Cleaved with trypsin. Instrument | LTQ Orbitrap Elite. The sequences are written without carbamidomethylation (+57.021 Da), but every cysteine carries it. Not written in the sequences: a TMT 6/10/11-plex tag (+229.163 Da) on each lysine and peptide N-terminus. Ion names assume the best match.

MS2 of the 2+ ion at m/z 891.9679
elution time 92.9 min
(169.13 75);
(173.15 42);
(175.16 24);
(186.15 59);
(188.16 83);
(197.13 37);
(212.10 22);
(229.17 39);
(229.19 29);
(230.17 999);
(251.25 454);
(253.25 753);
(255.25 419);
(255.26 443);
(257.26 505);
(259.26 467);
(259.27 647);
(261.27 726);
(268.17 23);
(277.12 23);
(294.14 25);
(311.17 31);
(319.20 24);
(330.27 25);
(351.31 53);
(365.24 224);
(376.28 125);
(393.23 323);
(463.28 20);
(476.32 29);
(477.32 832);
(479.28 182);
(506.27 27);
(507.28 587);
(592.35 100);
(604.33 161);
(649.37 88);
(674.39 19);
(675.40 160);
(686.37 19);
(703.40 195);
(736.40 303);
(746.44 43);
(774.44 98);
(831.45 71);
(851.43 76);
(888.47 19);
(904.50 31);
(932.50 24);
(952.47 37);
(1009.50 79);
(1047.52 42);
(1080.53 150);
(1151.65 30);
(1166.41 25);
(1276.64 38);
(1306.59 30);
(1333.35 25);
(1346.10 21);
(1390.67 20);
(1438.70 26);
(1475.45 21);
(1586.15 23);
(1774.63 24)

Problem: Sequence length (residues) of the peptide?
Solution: Number of residues: 13.

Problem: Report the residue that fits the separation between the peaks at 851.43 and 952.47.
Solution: The spacing of 101.04 matches threonine (T), whose residue mass is 101.05.

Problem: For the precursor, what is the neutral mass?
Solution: 1781.921 Da, obtained as 2 × (m/z − 1.00728).

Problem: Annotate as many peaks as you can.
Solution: y1 376.28, y2 477.32, y3 592.35, y4 649.37, y5 736.40, y6 851.43, y7 952.47, y8 1009.50, y9 1080.53, b1 393.23, b2 507.28, b3 604.33, b4 703.40, b5 774.44, b6 831.45, b7 932.50, b8 1047.52, b4-NH3 686.37, a1 365.24, a2 479.28, a4 675.40, a5 746.44, int(PVA) 268.17, int(NPV) 311.17, cleaved tag 230.17

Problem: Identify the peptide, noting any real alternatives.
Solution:
* YNPVAGTN[Deamidated]SGN[Deamidated]TK [high]

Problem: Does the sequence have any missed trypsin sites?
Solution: None were missed.

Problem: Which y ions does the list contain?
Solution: y1, y2, y3, y4, y5, y6, y7, y8 and y9.

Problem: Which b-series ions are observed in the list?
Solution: b1, b2, b3, b4, b5, b6, b7 and b8.